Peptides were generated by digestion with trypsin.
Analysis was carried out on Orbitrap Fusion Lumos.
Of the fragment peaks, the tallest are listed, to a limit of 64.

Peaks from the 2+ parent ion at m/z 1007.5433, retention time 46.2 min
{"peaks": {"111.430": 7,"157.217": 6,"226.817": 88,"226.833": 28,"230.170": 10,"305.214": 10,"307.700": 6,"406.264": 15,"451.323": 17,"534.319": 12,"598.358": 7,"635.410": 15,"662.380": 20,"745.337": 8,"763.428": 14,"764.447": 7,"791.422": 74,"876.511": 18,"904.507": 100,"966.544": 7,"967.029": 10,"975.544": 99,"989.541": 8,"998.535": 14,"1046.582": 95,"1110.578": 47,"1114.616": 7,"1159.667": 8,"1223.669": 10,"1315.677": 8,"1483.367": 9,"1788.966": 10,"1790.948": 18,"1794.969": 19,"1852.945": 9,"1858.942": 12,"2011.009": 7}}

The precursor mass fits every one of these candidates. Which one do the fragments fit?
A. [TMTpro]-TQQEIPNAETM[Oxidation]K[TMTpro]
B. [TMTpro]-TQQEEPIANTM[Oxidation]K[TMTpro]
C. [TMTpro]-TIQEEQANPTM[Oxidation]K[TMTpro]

Answer: A, [TMTpro]-TQQEIPNAETM[Oxidation]K[TMTpro].

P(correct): 0.99
Ions assigned: y1 at 451.32, y2 at 598.36, y7 at 1110.58, y8 at 1223.67, b1 at 406.26, b2 at 534.32, b3 at 662.38, b4 at 791.42, b5 at 904.51, b9 at 1315.68, y3-CH4SO at 635.41, y4-CH4SO at 764.45, y7-CH4SO at 1046.58, y8-CH4SO at 1159.67, a4 at 763.43, a5 at 876.51, parent-CH4SO^2 at 975.54, parent-H2O^2 at 998.54, whole tag at 305.21